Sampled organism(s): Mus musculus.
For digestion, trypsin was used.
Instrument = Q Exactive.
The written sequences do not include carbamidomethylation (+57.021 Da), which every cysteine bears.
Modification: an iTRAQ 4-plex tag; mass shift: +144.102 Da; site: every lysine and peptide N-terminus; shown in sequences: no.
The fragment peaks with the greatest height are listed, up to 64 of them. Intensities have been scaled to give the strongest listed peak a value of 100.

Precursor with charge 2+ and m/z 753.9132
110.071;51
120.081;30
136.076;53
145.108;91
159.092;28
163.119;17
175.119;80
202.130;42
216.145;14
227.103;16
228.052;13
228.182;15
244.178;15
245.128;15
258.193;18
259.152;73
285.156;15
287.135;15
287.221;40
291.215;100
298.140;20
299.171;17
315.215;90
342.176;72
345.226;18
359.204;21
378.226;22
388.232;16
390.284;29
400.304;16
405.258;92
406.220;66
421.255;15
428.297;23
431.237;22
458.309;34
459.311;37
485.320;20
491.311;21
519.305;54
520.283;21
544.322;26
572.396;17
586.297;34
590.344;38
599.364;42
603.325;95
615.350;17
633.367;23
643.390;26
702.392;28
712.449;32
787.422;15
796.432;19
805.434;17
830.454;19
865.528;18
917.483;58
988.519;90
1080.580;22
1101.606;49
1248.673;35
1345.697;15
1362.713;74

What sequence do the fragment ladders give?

The precursor is at m/z 753.9132, its charge is 2+, and its neutral mass is 1505.812 Da.

From a start of water plus a proton (19.018), the y ions read from the C-terminal end:
y1 175.119: +156.101 = R
y3 359.204: +184.085 = a gap consistent with P + S
y5 603.325: +244.121 = a gap consistent with F + P, or L/I + M
y6 702.392: +99.067 = V
y7 830.454: +128.062 = Q
y8 917.483: +87.029 = S
y9 988.519: +71.036 = A
y10 1101.606: +113.087 = L/I
y11 1248.673: +147.067 = F
MH+ minus the last y ion: 258.15 = N with the terminal +144.10

b ladder (N-terminus first), start = proton (1.007):
b1 259.152: +258.145 = N with the terminal +144.10
b2 406.220: +147.068 = F
b3 519.305: +113.085 = L/I
b4 590.344: +71.039 = A
b6 805.434: +215.090 = a gap consistent with N + T, or Q + S

Result: NFLASQV<244.121><184.085>R, incomplete where a mass is shown. L stands for leucine or isoleucine, which have the same mass.

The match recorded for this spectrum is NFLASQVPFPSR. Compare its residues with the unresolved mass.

The gap of 244.121 is PF, calculated 244.121.
The gap of 184.085 is PS, calculated 184.085.
Peptide mass: 1505.811 Da (calculated).

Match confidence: confident
Fragment annotation:
120.081 → immonium F
145.108 → cleaved tag
175.119 → y1
245.128 → PF internal
259.152 → b1
287.135 → ASQ internal
342.176 → y3-NH3
359.204 → y3
378.226 → a2
406.220 → b2
491.311 → a3
519.305 → b3
586.297 → y5-NH3
590.344 → b4
603.325 → y5
702.392 → y6
787.422 → b6-H2O
805.434 → b6
830.454 → y7
917.483 → y8
988.519 → y9
1101.606 → y10
1248.673 → y11